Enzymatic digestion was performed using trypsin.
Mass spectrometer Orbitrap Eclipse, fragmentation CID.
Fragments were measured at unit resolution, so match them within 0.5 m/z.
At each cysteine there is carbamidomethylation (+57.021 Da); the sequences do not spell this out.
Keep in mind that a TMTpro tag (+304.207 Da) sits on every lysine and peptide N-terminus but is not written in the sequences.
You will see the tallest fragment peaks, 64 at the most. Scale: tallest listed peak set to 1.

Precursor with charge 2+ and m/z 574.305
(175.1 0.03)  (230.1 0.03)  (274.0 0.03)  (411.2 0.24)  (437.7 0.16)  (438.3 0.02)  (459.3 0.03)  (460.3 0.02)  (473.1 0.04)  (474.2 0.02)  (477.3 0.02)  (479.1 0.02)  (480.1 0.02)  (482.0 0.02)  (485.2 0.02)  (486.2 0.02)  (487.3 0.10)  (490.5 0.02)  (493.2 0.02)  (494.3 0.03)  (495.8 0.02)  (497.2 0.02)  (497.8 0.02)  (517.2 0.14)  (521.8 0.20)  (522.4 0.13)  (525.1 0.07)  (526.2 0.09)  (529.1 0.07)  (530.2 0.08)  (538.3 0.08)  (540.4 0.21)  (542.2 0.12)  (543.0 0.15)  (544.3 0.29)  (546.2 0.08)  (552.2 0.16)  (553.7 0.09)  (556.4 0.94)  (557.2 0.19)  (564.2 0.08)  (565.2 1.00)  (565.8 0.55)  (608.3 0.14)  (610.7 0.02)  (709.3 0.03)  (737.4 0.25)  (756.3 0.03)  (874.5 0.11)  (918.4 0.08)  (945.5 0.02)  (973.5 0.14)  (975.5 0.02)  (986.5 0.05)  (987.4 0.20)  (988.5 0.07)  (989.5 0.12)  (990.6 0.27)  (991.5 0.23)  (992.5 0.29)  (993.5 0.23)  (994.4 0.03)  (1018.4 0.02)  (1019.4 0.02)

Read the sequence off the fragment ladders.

The precursor m/z of 574.305 at charge 2+ translates to a neutral mass of 1146.595 Da.

The y series is read from the C-terminus and starts from water plus a proton (19.018):
y1 175.1: +156.1 = R
y3 411.2: +236.1 = a gap consistent with H + V
y4 540.4: +129.2 = E
y6 756.3: +215.9 = a gap consistent with D + T, or E + S
From: last y ion; to: whole peptide (MH+); difference: 391.3 = S with the terminal +304.21

The b series goes from the N-terminus, and its starting value is a proton (1.007):
b ion 608.3: +607.3 = a gap consistent with F + R, or M(+15.99) + R, after taking off the terminal +304.21
b ion 737.4: +129.1 = E
b ion 874.5: +137.1 = H
b ion 973.5: +99.0 = V
MH+ less water exceeds the last b ion by 156.1, corresponding to R

Sequence with mass gaps: S[gap 215.9]EHVR.

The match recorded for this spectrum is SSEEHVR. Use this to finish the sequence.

SE weighs 216.075, for the gap of 215.9.
Whole peptide: calculated 1146.595 Da, measured 1146.595.

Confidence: 0.99
Ions assigned: 175.1 = y1, 411.2 = y3, 540.4 = y4, 756.3 = y6, 608.3 = b3, 737.4 = b4, 874.5 = b5, 437.7 = b5^2+, 973.5 = b6, 487.3 = b6^2+, 522.4 = y4-H2O, 945.5 = a6, 565.2 = precursor-H2O^2+